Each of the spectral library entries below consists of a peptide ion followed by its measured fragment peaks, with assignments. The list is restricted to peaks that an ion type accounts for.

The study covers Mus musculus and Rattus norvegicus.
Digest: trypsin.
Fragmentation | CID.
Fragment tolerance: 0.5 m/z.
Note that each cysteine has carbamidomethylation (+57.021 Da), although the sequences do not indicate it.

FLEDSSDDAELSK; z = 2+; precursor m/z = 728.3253
233.0 [170] [a2]
261.0 [141] [b2]
347.2 [81] [y3]
390.2 [75] [b3]
476.3 [112] [y4]
505.2 [81] [b4]
547.3 [107] [y5]
592.1 [70] [b5]
598.3 [78] [y11^2]
662.2 [144] [y6]
663.3 [72] [y6+i]
777.3 [348] [y7]
864.4 [500] [y8]
933.5 [62] [y9-H2O]
951.4 [452] [y9]
962.5 [70] [b9-H2O]
1066.4 [636] [y10]
1109.5 [82] [b10]
1177.5 [258] [y11-H2O]
1195.5 [999] [y11]
1222.5 [77] [b11]
Confidence in the match: 0.99